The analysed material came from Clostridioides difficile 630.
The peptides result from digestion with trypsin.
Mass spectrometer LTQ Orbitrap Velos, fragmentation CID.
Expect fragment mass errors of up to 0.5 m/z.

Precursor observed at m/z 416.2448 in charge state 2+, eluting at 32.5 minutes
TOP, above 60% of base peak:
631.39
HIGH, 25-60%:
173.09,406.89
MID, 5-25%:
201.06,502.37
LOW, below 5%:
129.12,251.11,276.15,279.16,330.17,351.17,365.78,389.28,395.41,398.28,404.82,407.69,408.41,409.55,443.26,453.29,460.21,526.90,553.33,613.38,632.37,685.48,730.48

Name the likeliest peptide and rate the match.
- TVEILEK (99%)

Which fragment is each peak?
276.15 y2; 389.28 y3; 502.37 y4; 631.39 y5; 730.48 y6; 201.06 b2; 330.17 b3; 443.26 b4; 613.38 y5-18; 173.09 a2; 406.89 p-18(2+); 632.37 y5 isotope

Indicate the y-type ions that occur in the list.
y2, y3, y4, y5 and y6.